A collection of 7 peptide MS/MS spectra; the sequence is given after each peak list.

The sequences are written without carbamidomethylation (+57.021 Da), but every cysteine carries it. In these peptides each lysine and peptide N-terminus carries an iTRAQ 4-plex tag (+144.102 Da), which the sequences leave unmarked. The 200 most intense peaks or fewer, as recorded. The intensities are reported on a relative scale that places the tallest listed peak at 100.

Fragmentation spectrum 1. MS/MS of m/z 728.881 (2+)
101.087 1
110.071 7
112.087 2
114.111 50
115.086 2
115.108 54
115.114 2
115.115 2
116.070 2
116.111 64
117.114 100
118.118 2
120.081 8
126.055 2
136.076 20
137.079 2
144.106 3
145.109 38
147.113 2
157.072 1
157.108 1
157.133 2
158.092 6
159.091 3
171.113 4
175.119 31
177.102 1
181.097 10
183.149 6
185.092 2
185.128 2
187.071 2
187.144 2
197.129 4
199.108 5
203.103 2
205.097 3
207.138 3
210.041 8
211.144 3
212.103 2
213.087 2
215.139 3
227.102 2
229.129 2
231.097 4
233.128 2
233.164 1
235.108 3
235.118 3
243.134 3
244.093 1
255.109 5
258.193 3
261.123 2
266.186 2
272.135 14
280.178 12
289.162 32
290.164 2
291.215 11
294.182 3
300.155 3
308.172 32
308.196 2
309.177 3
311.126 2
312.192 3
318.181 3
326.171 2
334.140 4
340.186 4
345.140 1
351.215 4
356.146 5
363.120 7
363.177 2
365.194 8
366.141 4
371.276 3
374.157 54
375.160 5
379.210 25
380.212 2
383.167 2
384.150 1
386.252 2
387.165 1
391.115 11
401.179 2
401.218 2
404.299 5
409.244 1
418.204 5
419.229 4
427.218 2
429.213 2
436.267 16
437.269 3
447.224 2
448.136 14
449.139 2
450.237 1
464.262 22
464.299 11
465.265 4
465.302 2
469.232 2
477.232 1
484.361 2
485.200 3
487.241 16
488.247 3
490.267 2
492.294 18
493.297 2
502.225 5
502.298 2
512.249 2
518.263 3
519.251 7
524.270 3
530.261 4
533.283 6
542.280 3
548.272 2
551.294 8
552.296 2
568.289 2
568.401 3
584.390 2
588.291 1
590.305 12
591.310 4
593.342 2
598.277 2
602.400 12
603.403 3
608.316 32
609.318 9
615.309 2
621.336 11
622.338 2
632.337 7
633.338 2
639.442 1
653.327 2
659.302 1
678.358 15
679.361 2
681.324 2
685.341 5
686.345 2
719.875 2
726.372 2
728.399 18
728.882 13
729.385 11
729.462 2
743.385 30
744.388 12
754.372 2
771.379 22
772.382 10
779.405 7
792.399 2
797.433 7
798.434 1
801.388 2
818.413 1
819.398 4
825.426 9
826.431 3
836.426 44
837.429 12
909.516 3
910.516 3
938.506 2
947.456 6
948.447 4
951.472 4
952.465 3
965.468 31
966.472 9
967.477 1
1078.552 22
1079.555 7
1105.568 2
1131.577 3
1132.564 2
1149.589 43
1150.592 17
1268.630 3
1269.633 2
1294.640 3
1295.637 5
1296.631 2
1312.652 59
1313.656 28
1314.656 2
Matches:
#1 YALEGFLTENR	high
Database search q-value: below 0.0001; Species: Mus musculus
Peaks accounted for:
  117.114 reporter ion
  116.111 reporter ion
  115.108 reporter ion
  114.111 reporter ion
  836.426 y(7)
  1149.589 y(10)
  145.109 tag ion
  289.162 y(2)
  308.172 b(1)
  965.468 y(8)
  175.119 y(1)
  379.210 b(2)
  1078.552 y(9)
  136.076 imm(Y)
  492.294 b(3)
  1150.592 y(10) 13C
  678.358 b(5)
  272.135 y(2)-NH3
  728.882 prec(2+)
  837.429 y(7) 13C
  280.178 a(1)
  464.299 a(3)
  729.385 prec(2+) 13C
  621.336 b(4)
  825.426 b(6)
  966.472 y(8) 13C
  120.081 imm(F)
  797.433 a(6)
  519.251 y(4)
  632.337 y(5)
  1079.555 y(9) 13C
  779.405 y(6)
  158.092 y(1)-NH3
  947.456 y(8)-H2O
  502.225 y(4)-NH3
  418.204 y(3)
  351.215 a(2)
  419.229 int GFLT
  948.447 y(8)-NH3
  819.398 y(7)-NH3
  334.140 int EGF
  231.097 int TE
  197.129 int LT-H2O
  243.134 int LE
  205.097 int GF
  910.516 a(7)
  215.139 int LT
  318.181 int GFL
  1131.577 y(10)-H2O
  309.177 b(1) 13C
  826.431 b(6) 13C
  300.155 int LEG
  679.361 b(5) 13C
  213.087 int TE-H2O
  112.087 imm(R-NH3)
  401.179 y(3)-NH3
  593.342 a(4)
  380.212 b(2) 13C
  493.297 b(3) 13C
  1132.564 y(10)-NH3
  185.128 int AL
  615.309 y(5)-NH3
  187.144 int LT-CO
  465.302 a(3) 13C
  187.071 int EG
  622.338 b(4) 13C
  137.079 imm(Y) 13C
  118.118 reporter ion 13C
  447.224 int LEGF
  115.115 reporter ion
  203.103 int TE-CO
  290.164 y(2) 13C
  115.114 reporter ion
  157.133 int AL-CO
  938.506 b(7)
  719.875 prec-H2O(2+)
  633.338 y(5) 13C
  798.434 a(6) 13C
  818.413 y(7)-H2O
  244.093 int EN
  157.108 y(1)-H2O
  345.140 int TEN
  967.477 y(8) 13C2
  177.102 int GF-CO

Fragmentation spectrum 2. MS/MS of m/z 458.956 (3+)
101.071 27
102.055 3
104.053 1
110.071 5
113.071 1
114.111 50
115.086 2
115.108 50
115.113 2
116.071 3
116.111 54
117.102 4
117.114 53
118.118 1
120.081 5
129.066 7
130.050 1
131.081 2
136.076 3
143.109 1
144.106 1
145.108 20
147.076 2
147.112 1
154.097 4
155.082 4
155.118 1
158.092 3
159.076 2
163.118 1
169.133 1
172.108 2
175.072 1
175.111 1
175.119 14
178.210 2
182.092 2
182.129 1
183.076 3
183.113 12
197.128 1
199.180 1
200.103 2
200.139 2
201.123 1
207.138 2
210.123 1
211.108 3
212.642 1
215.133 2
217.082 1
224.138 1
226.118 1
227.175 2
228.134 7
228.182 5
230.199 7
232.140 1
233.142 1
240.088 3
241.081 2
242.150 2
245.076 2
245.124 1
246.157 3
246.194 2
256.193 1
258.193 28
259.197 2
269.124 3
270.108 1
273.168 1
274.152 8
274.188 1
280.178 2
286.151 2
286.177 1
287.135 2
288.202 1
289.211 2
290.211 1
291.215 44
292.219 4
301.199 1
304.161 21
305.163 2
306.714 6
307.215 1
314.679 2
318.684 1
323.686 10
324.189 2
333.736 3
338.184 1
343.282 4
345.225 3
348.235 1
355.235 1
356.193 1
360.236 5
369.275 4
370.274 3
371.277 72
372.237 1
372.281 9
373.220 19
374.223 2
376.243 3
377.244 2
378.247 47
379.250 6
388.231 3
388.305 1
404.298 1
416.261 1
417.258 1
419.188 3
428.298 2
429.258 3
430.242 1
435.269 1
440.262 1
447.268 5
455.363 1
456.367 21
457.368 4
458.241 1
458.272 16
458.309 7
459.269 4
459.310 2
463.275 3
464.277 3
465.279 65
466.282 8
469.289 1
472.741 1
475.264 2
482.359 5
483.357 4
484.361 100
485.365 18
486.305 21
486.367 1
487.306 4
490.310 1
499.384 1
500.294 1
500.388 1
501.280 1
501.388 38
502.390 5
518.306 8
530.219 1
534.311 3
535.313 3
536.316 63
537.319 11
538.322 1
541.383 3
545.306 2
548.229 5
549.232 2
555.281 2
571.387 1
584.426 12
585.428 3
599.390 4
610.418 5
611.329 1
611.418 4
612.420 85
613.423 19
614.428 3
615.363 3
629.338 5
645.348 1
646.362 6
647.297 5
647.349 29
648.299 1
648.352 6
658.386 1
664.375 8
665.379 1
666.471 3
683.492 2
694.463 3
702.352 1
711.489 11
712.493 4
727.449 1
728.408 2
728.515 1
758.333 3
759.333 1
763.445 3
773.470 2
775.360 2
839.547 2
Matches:
#1 LLLQVQASSK	high
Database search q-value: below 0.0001; Species: Mus musculus
Peaks accounted for:
  484.361 b(3)
  612.420 b(4)
  371.277 b(2)
  465.279 y(3)
  536.316 y(4)
  116.111 reporter ion
  117.114 reporter ion
  115.108 reporter ion
  114.111 reporter ion
  378.247 y(2)
  291.215 y(1)
  647.349 y(5)-NH3
  258.193 b(1)
  101.071 imm(Q)
  456.367 a(3)
  145.108 tag ion
  373.220 y(6)-H2O(2+)
  613.423 b(4) 13C
  485.365 b(3) 13C
  584.426 a(4)
  537.319 y(4) 13C
  711.489 b(5)
  323.686 y(5)-H2O(2+)
  372.281 b(2) 13C
  518.306 y(4)-H2O
  466.282 y(3) 13C
  664.375 y(5)
  228.134 int QV
  230.199 a(1)
  646.362 y(5)-H2O
  648.352 y(5)-NH3 13C
  379.250 y(2) 13C
  447.268 y(3)-H2O
  360.236 y(2)-H2O
  343.282 a(2)
  457.368 a(3) 13C
  292.219 y(1) 13C
  117.102 reporter ion
  712.493 b(5) 13C
  694.463 b(5)-NH3
  269.124 int QAS-H2O
  585.428 a(4) 13C
  763.445 y(6)
  614.428 b(4) 13C2
  242.150 int LQ
  115.113 reporter ion
  172.108 int QA-CO
  200.103 int QA
  147.076 int SS-CO
  259.197 b(1) 13C
  683.492 a(5)
  287.135 int QAS
  227.175 int LL
  159.076 int AS
  324.189 y(5)-H2O(2+) 13C
  839.547 b(6)
  131.081 int AS-CO
  200.139 int QV-CO
  665.379 y(5) 13C
  199.180 int LL-CO
  486.367 b(3) 13C2
  355.235 int LLQ
  224.138 y(3)-H2O(2+)
  118.118 reporter ion 13C
  175.072 int SS
  274.188 y(1)-NH3
  356.193 int QVQ
  538.322 y(4) 13C2

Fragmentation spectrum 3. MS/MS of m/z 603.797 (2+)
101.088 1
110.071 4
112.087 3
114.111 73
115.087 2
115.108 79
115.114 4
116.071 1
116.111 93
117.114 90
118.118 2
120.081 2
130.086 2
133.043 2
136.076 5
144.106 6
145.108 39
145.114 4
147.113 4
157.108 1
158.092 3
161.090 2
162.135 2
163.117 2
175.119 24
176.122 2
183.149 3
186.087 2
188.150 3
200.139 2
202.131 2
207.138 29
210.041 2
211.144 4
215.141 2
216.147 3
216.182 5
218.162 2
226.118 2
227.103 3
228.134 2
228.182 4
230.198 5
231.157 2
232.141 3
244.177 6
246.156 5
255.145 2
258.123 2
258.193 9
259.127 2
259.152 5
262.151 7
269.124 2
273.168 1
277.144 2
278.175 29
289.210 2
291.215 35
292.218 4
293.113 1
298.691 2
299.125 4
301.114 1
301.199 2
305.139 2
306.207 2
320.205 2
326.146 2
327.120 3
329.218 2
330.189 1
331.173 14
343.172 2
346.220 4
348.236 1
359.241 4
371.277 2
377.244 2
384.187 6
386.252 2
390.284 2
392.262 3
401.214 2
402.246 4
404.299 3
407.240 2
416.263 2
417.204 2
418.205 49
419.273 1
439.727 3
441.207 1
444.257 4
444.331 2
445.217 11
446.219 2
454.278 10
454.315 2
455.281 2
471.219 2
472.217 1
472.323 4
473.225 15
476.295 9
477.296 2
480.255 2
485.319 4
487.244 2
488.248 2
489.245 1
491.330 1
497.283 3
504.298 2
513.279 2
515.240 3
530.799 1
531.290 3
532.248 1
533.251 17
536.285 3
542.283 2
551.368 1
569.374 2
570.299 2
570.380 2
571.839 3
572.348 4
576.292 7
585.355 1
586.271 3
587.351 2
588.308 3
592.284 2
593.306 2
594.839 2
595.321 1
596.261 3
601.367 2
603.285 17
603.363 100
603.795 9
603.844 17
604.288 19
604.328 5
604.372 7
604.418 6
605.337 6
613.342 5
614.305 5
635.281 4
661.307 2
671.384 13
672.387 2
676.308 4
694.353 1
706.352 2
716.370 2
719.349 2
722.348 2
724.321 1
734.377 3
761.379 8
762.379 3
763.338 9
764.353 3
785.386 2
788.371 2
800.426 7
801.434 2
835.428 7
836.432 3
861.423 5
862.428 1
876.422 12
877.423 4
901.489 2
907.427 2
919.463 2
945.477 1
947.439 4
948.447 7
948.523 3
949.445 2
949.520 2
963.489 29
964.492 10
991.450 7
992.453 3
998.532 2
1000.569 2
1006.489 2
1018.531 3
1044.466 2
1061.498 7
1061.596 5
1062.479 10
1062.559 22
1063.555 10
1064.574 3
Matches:
#1 ADLSGMSPER	fairly high
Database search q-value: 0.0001; Species: Mus musculus
Peaks accounted for:
  116.111 reporter ion
  117.114 reporter ion
  115.108 reporter ion
  114.111 reporter ion
  145.108 tag ion
  175.119 y(1)
  331.173 b(2)
  876.422 y(8)
  763.338 y(7)
  603.795 prec(2+)
  991.450 y(9)
  384.187 y(3)-NH3
  115.114 reporter ion
  444.257 b(3)
  877.423 y(8) 13C
  676.308 y(6)
  588.308 b(5)
  158.092 y(1)-NH3
  188.150 a(1)
  216.147 b(1)
  112.087 imm(R-NH3)
  992.453 y(9) 13C
  531.290 b(4)
  416.263 a(3)
  488.248 y(4)
  401.214 y(3)
  788.371 b(7)-H2O
  118.118 reporter ion 13C
  719.349 b(6)
  570.299 b(5)-H2O
  471.219 y(4)-NH3
  176.122 y(1) 13C
  513.279 b(4)-H2O
  157.108 y(1)-H2O

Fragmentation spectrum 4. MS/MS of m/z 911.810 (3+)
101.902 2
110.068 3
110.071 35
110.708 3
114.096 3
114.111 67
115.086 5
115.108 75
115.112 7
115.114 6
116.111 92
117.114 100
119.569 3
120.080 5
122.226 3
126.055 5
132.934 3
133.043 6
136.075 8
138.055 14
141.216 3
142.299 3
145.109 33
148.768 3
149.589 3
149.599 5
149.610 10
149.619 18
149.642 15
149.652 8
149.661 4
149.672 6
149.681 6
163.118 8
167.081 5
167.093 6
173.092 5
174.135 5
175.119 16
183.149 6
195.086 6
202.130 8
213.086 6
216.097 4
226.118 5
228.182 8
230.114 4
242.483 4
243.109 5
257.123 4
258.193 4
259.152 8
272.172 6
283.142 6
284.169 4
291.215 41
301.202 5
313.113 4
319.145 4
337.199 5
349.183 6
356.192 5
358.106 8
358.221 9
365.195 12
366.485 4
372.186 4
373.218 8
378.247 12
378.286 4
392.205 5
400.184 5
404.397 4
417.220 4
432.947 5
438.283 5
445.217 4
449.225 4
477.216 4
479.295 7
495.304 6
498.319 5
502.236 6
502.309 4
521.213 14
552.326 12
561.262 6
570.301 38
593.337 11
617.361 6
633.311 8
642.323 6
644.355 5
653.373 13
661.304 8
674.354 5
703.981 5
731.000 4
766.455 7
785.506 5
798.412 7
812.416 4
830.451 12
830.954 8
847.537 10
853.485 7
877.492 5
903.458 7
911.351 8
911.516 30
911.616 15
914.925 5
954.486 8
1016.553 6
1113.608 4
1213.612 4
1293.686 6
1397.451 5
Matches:
#1 VGGPDPSGPQGHPLPSSQQLTGGFK	fairly high
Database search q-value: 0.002; Species: Mus musculus
Peaks accounted for:
  117.114 reporter ion
  116.111 reporter ion
  115.108 reporter ion
  114.111 reporter ion
  291.215 y(1)
  570.301 b(5)
  110.071 imm(H)
  145.109 tag ion
  653.373 y(5)
  552.326 y(4)
  358.221 b(3)
  115.112 reporter ion
  766.455 y(6)
  283.142 int GPQ
  1293.686 y(11)
  495.304 y(3)
  115.114 reporter ion
  120.080 imm(F)
  438.283 y(2)
  877.492 y(7)-NH3
  400.184 int PSSQ
  301.202 b(2)
  216.097 int TGG

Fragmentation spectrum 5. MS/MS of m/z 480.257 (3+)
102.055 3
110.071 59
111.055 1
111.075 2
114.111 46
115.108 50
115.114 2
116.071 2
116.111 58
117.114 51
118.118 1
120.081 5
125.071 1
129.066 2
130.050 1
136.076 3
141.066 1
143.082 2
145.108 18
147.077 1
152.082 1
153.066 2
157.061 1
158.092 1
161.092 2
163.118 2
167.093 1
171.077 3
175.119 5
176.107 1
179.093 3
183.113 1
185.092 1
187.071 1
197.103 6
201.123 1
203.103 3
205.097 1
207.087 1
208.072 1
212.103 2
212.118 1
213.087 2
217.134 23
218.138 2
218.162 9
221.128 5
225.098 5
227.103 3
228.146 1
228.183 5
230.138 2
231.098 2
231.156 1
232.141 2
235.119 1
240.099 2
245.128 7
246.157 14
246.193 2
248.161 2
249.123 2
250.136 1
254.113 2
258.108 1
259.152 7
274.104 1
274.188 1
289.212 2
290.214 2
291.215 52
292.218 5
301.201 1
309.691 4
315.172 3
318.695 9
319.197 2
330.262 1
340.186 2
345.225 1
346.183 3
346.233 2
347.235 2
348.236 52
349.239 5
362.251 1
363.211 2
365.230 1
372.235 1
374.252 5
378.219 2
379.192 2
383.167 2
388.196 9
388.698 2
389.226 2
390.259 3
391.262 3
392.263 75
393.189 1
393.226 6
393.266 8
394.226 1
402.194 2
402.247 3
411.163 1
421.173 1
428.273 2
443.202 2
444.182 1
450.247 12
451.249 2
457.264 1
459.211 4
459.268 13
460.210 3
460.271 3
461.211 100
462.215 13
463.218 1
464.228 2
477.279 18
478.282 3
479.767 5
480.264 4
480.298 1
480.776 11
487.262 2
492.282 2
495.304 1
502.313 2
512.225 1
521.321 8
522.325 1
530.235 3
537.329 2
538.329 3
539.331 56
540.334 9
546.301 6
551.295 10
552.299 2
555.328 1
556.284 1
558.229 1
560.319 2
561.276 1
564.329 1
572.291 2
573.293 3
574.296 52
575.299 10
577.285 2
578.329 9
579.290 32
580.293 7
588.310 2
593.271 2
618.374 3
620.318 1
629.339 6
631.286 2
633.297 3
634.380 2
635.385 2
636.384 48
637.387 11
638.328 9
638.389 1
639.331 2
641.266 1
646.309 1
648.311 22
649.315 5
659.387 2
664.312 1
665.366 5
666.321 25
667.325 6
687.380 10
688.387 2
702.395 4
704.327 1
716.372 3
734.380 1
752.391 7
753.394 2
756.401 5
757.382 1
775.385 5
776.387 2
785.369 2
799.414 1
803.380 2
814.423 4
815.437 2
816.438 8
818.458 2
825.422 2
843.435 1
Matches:
#1 TFGESHPFTK	high
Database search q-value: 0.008; Species: Mus musculus
Peaks accounted for:
  392.263 y(2)
  110.071 imm(H)
  116.111 reporter ion
  539.331 y(3)
  291.215 y(1)
  117.114 reporter ion
  115.108 reporter ion
  636.384 y(4)
  114.111 reporter ion
  579.290 b(4)
  666.321 b(5)
  217.134 int PF-CO
  648.311 b(5)-H2O
  145.108 tag ion
  246.157 b(1)
  450.247 b(3)
  637.387 y(4) 13C
  551.295 a(4)
  218.162 a(1)
  540.334 y(3) 13C
  318.695 y(4)(2+)
  638.328 a(5)
  393.266 y(2) 13C
  521.321 y(3)-H2O
  245.128 int PF
  580.293 b(4) 13C
  667.325 b(5) 13C
  197.103 int SH-CO
  393.226 b(2)
  225.098 int SH
  221.128 int FT-CO
  374.252 y(2)-H2O
  775.385 a(6)
  120.081 imm(F)
  649.315 b(5)-H2O 13C
  292.218 y(1) 13C
  309.691 y(4)-H2O(2+)
  618.374 y(4)-H2O
  102.055 imm(E)
  249.123 int FT
  111.075 imm(H) 13C
  218.138 int PF-CO 13C
  378.219 y(5)-H2O(2+)
  402.194 b(6)(2+)
  785.369 b(6)-H2O
  639.331 a(5) 13C
  115.114 reporter ion
  451.249 b(3) 13C
  319.197 y(4)(2+) 13C
  776.387 a(6) 13C
  552.299 a(4) 13C
  803.380 b(6)
  411.163 int GESH
  365.230 a(2)
  235.119 int HP
  561.276 b(4)-H2O
  205.097 int FG
  207.087 int SH-H2O
  522.325 y(3)-H2O 13C
  274.104 int GES
  638.389 y(4) 13C2
  118.118 reporter ion 13C
  421.173 int FGES
  187.071 int GE
  274.188 y(1)-NH3
  393.189 b(6)-H2O(2+)
  394.226 b(2) 13C

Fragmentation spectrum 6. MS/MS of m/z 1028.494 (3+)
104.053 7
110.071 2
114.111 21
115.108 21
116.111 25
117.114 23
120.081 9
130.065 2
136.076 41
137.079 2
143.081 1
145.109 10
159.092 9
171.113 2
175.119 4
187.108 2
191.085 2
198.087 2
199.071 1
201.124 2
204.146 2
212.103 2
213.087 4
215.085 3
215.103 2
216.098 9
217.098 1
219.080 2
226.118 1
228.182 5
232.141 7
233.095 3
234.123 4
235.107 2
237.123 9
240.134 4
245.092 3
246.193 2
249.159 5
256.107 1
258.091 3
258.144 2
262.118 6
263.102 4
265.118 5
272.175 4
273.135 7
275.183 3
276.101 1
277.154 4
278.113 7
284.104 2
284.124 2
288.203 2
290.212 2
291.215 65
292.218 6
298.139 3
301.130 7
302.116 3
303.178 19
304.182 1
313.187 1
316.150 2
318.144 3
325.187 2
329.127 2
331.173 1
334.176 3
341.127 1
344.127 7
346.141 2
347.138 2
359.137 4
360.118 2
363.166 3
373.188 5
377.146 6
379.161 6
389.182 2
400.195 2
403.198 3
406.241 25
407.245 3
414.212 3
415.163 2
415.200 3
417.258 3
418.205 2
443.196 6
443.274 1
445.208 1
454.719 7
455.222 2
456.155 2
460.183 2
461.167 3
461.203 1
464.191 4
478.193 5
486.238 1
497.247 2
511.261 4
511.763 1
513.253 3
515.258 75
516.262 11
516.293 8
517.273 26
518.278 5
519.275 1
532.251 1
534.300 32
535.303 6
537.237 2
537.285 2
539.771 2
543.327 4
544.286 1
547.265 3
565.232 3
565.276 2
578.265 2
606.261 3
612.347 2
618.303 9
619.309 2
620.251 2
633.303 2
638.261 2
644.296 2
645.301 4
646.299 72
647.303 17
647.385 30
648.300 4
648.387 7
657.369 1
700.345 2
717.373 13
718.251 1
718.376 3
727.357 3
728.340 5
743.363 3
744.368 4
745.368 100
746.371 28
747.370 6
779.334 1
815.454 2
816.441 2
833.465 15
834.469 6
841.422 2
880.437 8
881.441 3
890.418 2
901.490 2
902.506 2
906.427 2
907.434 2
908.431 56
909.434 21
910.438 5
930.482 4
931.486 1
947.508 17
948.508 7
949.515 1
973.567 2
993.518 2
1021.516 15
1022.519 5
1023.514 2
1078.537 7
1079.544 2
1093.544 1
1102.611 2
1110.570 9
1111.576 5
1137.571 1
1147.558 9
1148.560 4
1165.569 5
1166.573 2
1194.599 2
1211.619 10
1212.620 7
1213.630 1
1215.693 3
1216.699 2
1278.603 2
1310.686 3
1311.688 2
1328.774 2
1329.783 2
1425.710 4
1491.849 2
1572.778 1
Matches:
#1 SAPDMVYLGSMTNFDVTYNWIQDK	high
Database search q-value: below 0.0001; Species: Mus musculus
Peaks accounted for:
  745.368 b(6)
  515.258 b(4)
  646.299 b(5)
  291.215 y(1)
  908.431 b(7)
  136.076 imm(Y)
  534.300 y(3)
  647.385 y(4)
  746.371 b(6) 13C
  517.273 y(3)-NH3
  116.111 reporter ion
  406.241 y(2)
  117.114 reporter ion
  114.111 reporter ion
  115.108 reporter ion
  909.434 b(7) 13C
  303.178 b(2)
  647.303 b(5) 13C
  947.508 y(6)
  833.465 y(5)
  1021.516 b(8)
  717.373 a(6)
  516.262 b(4) 13C
  1211.619 y(8)
  145.109 tag ion
  1147.558 b(10)-H2O
  618.303 a(5)
  159.092 imm(W)
  120.081 imm(F)
  1110.570 y(7)
  237.123 int TY-CO
  216.098 int TN
  880.437 a(7)
  516.293 y(3)-H2O
  278.113 int YN
  948.508 y(6) 13C
  648.387 y(4) 13C
  104.053 imm(M)
  1078.537 b(9)
  344.127 int PDM
  273.135 int NW-CO
  1212.620 y(8) 13C
  232.141 b(1)
  301.130 int NW
  379.161 int TYN
  292.218 y(1) 13C
  443.196 int PDMV
  262.118 int NF
  535.303 y(3) 13C
  834.469 y(5) 13C
  377.146 int NFD
  747.370 b(6) 13C2
  265.118 int TY
  910.438 b(7) 13C2
  518.278 y(3)-NH3 13C
  1022.519 b(8) 13C
  249.159 int YL-CO
  478.193 int TNFD
  1111.576 y(7) 13C
  1165.569 b(10)
  1148.560 b(10)-H2O 13C
  263.102 int FD
  277.154 int YL
  464.191 int YNW
  240.134 int LGS-H2O
  234.123 int NF-CO
  930.482 y(6)-NH3
  213.087 int PD
  1425.710 y(10)
  363.166 int TNF
  233.095 int MT
  718.376 a(6) 13C
  275.183 a(2)
  258.091 int GSM-H2O
  334.176 int YLG
  727.357 b(6)-H2O
  215.085 int MT-H2O
  1310.686 y(9)
  881.441 a(7) 13C
  298.139 int DVT-H2O
  407.245 y(2) 13C
  414.212 int NWI
  606.261 int PDMVY
  187.108 int DV-CO
  137.079 imm(Y) 13C
  1194.599 y(8)-NH3
  1079.544 b(9) 13C
  316.150 int DVT
  993.518 a(8)
  201.124 int VT
  347.138 int MTN
  619.309 a(5) 13C
  1166.573 b(10) 13C
  204.146 a(1)
  219.080 int SM
  191.085 int SM-CO
  415.163 int APDM
  258.144 int LGS
  1311.688 y(9) 13C
  816.441 y(5)-NH3
  815.454 y(5)-H2O
  890.418 b(7)-H2O
  198.087 int TN-H2O
  284.124 int APD
  235.107 int FD-CO
  1278.603 b(11)-H2O
  346.141 int DMV
  329.127 int MTN-H2O
  171.113 int LG
  1023.514 b(8) 13C2
  215.103 int DV
  497.247 b(4)-H2O
  1093.544 y(7)-NH3
  276.101 int GSM
  1137.571 a(10)
  304.182 b(2) 13C
  949.515 y(6) 13C2
  1572.778 y(11)
  931.486 y(6)-NH3 13C
  1213.630 y(8) 13C2

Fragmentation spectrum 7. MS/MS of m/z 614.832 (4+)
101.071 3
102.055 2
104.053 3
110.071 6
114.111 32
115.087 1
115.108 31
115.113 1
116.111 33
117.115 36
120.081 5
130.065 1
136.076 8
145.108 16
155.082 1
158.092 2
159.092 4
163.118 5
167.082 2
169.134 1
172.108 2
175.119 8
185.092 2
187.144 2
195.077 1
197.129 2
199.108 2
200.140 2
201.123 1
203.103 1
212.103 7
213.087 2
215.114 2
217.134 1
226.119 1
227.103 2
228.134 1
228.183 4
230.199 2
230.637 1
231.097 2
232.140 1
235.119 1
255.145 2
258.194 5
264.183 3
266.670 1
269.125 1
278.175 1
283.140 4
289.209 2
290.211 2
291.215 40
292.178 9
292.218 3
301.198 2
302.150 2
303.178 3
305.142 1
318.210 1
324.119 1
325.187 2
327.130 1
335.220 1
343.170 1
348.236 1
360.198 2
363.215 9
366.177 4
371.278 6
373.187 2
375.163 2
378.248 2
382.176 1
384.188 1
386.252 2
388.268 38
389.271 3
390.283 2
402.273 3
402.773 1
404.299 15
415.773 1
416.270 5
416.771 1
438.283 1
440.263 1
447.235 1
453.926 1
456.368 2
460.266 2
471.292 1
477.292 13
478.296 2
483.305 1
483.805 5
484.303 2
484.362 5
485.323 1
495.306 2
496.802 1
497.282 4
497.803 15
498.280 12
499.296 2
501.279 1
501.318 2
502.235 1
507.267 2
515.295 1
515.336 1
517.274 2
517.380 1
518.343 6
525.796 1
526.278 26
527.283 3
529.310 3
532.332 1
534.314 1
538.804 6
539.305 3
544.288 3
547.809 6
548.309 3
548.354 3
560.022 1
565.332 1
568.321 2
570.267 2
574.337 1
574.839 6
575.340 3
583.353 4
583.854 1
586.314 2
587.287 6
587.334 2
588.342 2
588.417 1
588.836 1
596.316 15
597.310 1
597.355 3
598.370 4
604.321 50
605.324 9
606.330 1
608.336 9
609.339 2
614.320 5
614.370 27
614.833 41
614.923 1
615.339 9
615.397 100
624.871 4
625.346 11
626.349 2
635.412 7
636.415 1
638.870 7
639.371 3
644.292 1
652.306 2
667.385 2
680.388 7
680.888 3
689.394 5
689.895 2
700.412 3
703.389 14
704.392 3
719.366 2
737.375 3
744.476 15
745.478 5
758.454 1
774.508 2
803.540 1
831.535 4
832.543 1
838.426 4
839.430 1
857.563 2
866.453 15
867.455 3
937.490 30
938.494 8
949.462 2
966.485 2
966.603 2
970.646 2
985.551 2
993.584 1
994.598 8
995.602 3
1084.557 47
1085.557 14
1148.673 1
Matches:
#1 FAKPVYPGQTLQTEMWK	fairly high
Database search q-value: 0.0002; Species: Mus musculus
Peaks accounted for:
  291.215 y(1)
  117.115 reporter ion
  116.111 reporter ion
  114.111 reporter ion
  115.108 reporter ion
  145.108 tag ion
  497.803 b(6)(2+)
  477.292 y(2)
  608.336 y(3)
  292.178 b(1)
  363.215 b(2)
  994.598 b(6)
  136.076 imm(Y)
  680.388 b(10)-H2O(2+)
  638.870 b(9)(2+)
  635.412 b(3)
  574.839 b(8)(2+)
  416.270 b(5)(2+)
  689.394 b(10)(2+)
  120.081 imm(F)
  159.092 imm(W)
  838.426 y(5)
  831.535 b(5)
  283.140 int PGQ
  264.183 a(1)
  639.371 b(9)(2+) 13C
  680.888 b(10)-H2O(2+) 13C
  995.602 b(6) 13C
  737.375 y(4)
  292.218 y(1) 13C
  104.053 imm(M)
  101.071 imm(Q)
  575.340 b(8)(2+) 13C
  966.603 a(6)
  478.296 y(2) 13C
  609.339 y(3) 13C
  102.055 imm(E)
  719.366 y(4)-H2O
  689.895 b(10)(2+) 13C
  949.462 y(6)-NH3
  966.485 y(6)
  460.266 y(2)-NH3
  318.210 b(3)(2+)
  384.188 int PGQT
  416.771 b(5)(2+) 13C
  115.113 reporter ion
  839.430 y(5) 13C
  803.540 a(5)
  636.415 b(3) 13C
  335.220 a(2)
  230.637 y(2)-NH3(2+)
  1148.673 b(8)
  832.543 b(5) 13C

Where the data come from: The sample was sourced from Mus musculus. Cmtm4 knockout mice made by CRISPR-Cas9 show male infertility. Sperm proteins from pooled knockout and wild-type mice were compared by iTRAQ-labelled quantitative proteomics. The peptides result from digestion with trypsin. These spectra were measured on Q Exactive.